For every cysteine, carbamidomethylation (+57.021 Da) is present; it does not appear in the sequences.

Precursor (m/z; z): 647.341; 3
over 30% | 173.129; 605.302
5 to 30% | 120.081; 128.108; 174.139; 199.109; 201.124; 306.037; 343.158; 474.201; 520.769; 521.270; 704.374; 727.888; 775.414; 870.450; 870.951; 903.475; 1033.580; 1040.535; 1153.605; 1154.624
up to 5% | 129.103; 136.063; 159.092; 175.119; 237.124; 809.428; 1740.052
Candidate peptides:
#1 TVDGLGMLLHQAVPGFER (prob. 99%)
Mods: none | Molecular formula: C86H138N24O25S | Theoretical neutral mass: 1938.9986 Da | Share of listed intensity explained: 78% | Cleavages seen: 9 of 17 | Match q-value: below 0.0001 | Taxon: Brucella abortus | Measured neutral mass: 1939.001 Da | Order taken from the database: T1-V2, D3-L5, G6-L8, P14-E17
Fragment annotation:
120.081 immonium F
173.129 a2
175.119 y1
201.124 b2
520.769 y9^2+
605.302 y5
704.374 y6
727.888 y13^2+
775.414 y7
870.450 y16^2+
870.951 y16^2+ iso1
903.475 y8
1040.535 y9
1153.605 y10

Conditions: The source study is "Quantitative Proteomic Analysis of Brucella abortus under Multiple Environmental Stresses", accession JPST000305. The sample originates from Brucella abortus. The sample: strain: 104-M; material: cells. Digest: trypsin. Acquisition instrument: Q Exactive.